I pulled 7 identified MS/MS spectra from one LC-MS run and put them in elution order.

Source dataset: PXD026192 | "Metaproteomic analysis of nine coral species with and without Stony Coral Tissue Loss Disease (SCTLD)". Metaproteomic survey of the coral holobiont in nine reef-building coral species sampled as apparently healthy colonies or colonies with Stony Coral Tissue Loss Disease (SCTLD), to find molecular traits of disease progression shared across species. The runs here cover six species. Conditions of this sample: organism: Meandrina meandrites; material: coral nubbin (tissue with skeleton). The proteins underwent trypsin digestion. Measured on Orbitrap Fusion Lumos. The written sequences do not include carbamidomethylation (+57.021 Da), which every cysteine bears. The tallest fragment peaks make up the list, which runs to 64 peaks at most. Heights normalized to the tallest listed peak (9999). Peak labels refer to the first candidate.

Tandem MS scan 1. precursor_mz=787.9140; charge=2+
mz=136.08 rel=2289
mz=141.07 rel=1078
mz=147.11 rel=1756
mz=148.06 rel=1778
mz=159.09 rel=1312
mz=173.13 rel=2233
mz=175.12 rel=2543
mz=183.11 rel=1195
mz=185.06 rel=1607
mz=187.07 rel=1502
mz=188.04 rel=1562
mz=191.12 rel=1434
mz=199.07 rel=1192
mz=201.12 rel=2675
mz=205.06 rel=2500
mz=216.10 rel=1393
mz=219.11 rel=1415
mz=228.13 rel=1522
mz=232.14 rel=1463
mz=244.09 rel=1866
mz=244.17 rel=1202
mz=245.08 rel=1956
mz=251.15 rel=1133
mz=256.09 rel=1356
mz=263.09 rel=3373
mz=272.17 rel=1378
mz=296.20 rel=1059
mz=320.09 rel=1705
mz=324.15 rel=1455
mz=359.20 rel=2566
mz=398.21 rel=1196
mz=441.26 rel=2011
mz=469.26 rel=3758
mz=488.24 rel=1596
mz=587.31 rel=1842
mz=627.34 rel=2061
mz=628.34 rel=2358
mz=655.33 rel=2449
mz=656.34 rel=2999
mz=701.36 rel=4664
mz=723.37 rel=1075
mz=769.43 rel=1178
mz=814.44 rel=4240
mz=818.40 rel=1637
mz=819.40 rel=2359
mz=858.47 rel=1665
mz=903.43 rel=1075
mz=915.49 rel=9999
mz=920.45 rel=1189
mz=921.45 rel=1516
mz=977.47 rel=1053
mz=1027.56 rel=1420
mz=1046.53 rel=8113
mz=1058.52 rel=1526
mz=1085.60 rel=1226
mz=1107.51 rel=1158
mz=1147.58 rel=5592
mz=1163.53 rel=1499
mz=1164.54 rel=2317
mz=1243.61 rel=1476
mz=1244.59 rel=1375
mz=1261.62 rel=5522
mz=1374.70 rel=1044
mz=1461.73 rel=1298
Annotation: y1 +R (175.12), y2 +P (272.17), y3 +S (359.20), y4 +E (488.24), y5 +V (587.31), y6 +N (701.36), y7 +L (814.44), y8 +T (915.49), y9 +M (1046.53), y10 +T (1147.58), y11 +N (1261.62), y12 +L (1374.70), y13 +S (1461.73), b2 +IS (201.12), y11-H2O (1243.61), y11-NH3 (1244.59), b2-H2O (183.11), b3-H2O (296.20), a2 (173.13), int(NT) (216.10), int(LN) (228.13)
Candidate: ISLNTMTLNVESPR, probability 0.99
Modified residues: none
Calculated mass: 1573.8134 Da
Backbone bonds with an ion: 13 of 13

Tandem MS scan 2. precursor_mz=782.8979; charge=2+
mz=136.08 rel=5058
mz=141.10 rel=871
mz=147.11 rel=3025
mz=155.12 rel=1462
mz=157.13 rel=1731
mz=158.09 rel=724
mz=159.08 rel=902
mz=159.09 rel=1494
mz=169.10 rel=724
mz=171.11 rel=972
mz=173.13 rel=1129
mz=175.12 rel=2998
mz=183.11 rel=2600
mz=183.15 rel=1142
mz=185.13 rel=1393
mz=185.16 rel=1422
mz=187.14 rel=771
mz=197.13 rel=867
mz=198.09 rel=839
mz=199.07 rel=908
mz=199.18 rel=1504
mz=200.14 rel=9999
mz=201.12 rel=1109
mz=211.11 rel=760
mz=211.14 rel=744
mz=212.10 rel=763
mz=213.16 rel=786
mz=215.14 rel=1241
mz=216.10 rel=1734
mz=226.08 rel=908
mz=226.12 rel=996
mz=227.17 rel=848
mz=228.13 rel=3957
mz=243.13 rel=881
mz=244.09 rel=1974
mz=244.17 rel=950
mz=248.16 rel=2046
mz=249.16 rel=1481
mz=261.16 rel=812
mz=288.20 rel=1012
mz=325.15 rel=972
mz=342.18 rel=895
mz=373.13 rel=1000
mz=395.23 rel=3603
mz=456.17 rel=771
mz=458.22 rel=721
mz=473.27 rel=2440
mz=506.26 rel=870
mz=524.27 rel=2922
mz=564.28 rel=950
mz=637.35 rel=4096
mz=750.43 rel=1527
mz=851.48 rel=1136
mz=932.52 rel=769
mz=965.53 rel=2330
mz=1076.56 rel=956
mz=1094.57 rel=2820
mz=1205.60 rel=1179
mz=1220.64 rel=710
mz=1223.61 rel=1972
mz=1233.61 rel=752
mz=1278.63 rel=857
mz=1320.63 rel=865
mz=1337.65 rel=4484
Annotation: y1 +K (147.11), y2 +T (248.16), y3 +F (395.23), y4 +E (524.27), y5 +L (637.35), y6 +I (750.43), y7 +T (851.48), y8 +N (965.53), y9 +E (1094.57), y10 +E (1223.61), y11 +N (1337.65), b2 +NL (228.13), b3 +N (342.18), y4-H2O (506.26), y9-H2O (1076.56), y10-H2O (1205.60), y11-NH3 (1320.63), b2-NH3 (211.11), b3-NH3 (325.15), a2 (200.14), int(TI-CO) (187.14), int(TI-H2O) (197.13), int(NT-H2O) (198.09), int(IL-CO) (199.18), int(TI) (215.14), int(NT) (216.10), int(NE-H2O) (226.08), int(IL) (227.17), int(LE) (243.13), int(NE) (244.09), int(NEE) (373.13), int(ENTI) (458.22)
Candidate: NLNEENTILEFTK, probability 0.99
Modified residues: none
Calculated mass: 1563.7781 Da
Backbone bonds with an ion: 11 of 12

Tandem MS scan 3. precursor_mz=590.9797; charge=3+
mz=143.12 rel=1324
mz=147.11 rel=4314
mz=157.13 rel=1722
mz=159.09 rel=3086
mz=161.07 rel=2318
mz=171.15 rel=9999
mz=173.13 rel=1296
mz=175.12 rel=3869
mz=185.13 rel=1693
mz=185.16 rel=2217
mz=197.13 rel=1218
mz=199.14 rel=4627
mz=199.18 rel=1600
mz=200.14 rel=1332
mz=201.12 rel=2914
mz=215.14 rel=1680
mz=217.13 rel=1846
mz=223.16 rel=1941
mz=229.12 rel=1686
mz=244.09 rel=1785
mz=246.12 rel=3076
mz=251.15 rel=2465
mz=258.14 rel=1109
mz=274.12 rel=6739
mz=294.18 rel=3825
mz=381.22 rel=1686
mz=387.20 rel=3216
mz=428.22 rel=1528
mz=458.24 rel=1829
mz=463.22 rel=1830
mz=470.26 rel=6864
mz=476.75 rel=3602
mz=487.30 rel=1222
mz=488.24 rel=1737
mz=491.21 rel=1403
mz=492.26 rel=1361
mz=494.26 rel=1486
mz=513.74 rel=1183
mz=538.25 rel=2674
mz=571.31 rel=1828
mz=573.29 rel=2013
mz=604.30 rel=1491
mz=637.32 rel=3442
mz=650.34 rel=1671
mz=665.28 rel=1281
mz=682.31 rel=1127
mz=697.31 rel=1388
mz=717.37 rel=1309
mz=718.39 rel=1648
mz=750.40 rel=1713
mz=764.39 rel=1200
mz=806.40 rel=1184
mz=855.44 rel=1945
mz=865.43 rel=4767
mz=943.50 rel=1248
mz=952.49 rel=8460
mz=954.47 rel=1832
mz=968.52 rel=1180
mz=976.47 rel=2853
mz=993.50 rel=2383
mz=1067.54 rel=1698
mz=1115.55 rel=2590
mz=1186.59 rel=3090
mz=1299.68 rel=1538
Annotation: y1 +K (147.11), y4 +PPE (470.26), y5 +T (571.31), y6 +F (718.39), y7 +H (855.44), y7(2+) (428.22), y8 +P (952.49), y8(2+) (476.75), y9 +Y (1115.55), y10 +A (1186.59), y11 +L (1299.68), y11(2+) (650.34), b2 +VV (199.14), y2-H2O (258.14), a2 (171.15), int(SWL) (387.20), int(SWLA) (458.24), Imm-W (159.09)
Candidate: VVSWLAYPHFTPPEK, probability 0.99
Modified residues: none
Calculated mass: 1769.9141 Da
Backbone bonds with an ion: 10 of 14

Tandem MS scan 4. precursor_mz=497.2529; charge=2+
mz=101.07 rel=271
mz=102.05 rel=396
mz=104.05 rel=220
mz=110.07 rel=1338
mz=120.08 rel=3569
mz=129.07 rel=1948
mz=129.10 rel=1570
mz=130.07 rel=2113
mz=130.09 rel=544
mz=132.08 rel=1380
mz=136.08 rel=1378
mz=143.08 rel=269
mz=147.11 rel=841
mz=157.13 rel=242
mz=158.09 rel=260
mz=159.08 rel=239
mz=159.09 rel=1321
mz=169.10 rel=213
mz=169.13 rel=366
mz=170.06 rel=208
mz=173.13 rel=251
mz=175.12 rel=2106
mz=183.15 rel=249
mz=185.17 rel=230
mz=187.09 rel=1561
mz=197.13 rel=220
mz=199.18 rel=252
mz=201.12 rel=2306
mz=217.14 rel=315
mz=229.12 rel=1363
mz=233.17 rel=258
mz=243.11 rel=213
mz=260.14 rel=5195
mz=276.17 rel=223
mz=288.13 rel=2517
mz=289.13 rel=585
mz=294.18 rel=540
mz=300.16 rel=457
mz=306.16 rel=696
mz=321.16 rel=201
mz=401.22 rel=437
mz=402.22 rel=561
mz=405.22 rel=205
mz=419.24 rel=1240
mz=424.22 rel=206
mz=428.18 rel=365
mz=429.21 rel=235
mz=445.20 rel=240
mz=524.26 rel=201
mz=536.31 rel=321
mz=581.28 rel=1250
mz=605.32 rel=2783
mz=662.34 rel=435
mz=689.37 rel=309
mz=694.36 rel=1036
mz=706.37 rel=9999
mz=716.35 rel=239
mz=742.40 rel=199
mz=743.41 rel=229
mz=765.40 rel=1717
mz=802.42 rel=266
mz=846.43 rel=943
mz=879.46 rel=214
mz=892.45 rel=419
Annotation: y1 +R (175.12), y2 +M (306.16), y3 +L (419.24), y4 +W (605.32), y5 +T (706.37), y6 +W (892.45), b2 +TW (288.13), y1-NH3 (158.09), y2-NH3 (289.13), y3-NH3 (402.22), a2 (260.14), int(TWL) (401.22), Imm-M (104.05), Imm-W (159.09)
Candidate: TWTWLMR, probability 0.99
Modified residues: none
Calculated mass: 992.4902 Da
Backbone bonds with an ion: 6 of 6

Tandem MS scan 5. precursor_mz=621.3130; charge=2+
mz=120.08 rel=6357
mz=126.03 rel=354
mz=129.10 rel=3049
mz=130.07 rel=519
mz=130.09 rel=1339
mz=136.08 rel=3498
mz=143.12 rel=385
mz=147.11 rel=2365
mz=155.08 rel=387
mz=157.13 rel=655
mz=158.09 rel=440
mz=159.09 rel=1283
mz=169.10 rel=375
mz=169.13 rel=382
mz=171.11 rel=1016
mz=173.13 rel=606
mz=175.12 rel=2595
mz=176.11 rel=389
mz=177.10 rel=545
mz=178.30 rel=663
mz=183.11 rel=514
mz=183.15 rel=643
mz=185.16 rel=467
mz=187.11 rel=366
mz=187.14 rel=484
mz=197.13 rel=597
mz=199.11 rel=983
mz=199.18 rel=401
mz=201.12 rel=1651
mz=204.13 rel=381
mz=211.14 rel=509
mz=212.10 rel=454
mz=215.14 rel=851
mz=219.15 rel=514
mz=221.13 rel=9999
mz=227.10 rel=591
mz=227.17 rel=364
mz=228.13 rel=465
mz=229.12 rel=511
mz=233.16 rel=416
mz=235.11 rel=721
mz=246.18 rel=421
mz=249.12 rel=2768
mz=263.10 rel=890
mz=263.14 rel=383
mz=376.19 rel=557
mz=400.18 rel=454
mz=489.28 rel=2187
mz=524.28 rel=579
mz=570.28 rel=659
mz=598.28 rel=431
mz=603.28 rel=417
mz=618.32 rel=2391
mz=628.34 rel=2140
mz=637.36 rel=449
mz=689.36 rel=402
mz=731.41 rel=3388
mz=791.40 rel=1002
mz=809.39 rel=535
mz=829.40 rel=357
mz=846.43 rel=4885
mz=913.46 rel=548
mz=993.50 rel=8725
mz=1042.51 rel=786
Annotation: y1 +R (175.12), y4 +SLN (489.28), y5 +E (618.32), y6 +L (731.41), y7 +D (846.43), y8 +F (993.50), b2 +TF (249.12), y1-NH3 (158.09), a2 (221.13), int(SL-CO) (173.13), int(SL-H2O) (183.11), int(SL) (201.12), int(LN) (228.13), int(DL) (229.12), int(FD-CO) (235.11), int(FD) (263.10), int(FDL) (376.19), Imm-F (120.08)
Candidate: TFFDLESLNR, probability 0.99
Modified residues: none
Calculated mass: 1240.6088 Da
Backbone bonds with an ion: 6 of 9

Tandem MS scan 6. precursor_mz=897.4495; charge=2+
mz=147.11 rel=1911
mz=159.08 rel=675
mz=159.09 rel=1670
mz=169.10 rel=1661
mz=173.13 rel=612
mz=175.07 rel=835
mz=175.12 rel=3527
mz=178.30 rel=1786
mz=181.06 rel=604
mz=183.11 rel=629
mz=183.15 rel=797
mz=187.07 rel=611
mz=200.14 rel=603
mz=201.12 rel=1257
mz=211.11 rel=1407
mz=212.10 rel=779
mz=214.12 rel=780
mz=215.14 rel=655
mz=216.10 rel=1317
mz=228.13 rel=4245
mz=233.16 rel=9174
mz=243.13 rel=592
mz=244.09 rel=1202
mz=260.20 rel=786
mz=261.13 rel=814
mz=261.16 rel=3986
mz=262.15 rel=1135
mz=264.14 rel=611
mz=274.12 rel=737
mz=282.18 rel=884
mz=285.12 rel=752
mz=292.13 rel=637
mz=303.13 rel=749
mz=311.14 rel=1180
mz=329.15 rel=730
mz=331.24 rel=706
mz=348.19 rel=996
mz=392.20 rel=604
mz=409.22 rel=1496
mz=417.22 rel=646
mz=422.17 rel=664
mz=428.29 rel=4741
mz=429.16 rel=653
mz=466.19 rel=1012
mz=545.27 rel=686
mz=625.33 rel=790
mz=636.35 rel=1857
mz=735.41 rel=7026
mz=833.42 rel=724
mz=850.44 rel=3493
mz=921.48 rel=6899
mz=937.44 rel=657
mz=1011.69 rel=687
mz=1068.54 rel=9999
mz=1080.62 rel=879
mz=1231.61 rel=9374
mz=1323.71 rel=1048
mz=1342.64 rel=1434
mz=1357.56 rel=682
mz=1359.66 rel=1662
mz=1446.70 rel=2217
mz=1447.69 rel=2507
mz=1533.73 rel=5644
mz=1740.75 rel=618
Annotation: y1 +R (175.12), y2 +S (262.15), y3 +F (409.22), y5 +NL (636.35), y6 +V (735.41), y7 +D (850.44), y8 +A (921.48), y9 +F (1068.54), y10 +Y (1231.61), y11 +Q (1359.66), y12 +S (1446.70), y13 +S (1533.73), b2 +FI (261.16), b3 +S (348.19), y7-NH3 (833.42), y11-NH3 (1342.64), b4-H2O (417.22), b5-H2O (545.27), a2 (233.16), int(AD-CO) (159.08), int(IS-CO) (173.13), int(SS) (175.07), int(IS-H2O) (183.11), int(AD) (187.07), int(NL-CO) (200.14), int(IS) (201.12), int(VN) (214.12), int(SQ) (216.10), int(NL) (228.13), int(SSQ) (303.13), int(YF) (311.14), int(SSQY) (466.19)
Candidate: FISSQYFADVNLFSR, probability 0.99
Modified residues: none
Calculated mass: 1792.8784 Da
Backbone bonds with an ion: 12 of 14

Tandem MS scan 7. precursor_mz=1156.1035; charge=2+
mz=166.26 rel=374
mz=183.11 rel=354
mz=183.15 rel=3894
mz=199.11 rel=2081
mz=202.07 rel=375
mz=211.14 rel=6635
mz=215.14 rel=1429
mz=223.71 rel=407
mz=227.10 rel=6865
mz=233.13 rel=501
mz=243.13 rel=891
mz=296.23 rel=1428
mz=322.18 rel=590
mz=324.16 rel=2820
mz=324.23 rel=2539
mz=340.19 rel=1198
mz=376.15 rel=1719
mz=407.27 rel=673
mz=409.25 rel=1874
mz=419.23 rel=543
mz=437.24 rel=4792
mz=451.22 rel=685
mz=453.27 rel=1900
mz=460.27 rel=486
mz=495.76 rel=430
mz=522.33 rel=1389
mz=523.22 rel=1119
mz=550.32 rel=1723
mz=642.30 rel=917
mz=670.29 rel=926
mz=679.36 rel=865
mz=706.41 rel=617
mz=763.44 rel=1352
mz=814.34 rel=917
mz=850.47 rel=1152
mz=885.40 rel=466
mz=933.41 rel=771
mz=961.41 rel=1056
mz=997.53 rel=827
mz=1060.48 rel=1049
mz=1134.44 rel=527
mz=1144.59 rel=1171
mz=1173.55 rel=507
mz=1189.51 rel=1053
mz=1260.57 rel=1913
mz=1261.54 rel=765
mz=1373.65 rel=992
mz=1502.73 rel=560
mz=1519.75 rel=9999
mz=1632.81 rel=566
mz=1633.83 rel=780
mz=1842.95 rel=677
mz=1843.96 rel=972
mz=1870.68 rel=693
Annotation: y4 (460.27), y6 +FV (706.41), y7 +G (763.44), y8 +S (850.47), y9 +F (997.53), y10 +F (1144.59), y13 +PYD (1519.75), y14 +I (1632.81), y16 +PL (1842.95), b2 +EL (243.13), b3 +P (340.19), b6 +EPL (679.36), y13-NH3 (1502.73), b3-H2O (322.18), b4-H2O (451.22), a2 (215.14), int(PEP) (324.16), int(PLI) (324.23), int(PYD) (376.15), int(LPEP) (437.24), int(EPLI) (453.27), int(PYDF) (523.22), int(PEPLI) (550.32), int(PYDFF) (670.29), y16 isotope (1843.96)
Candidate: ELPEPLIPYDFFSGFVEAIK, probability 0.99
Modified residues: none
Calculated mass: 2310.1824 Da
Backbone bonds with an ion: 11 of 19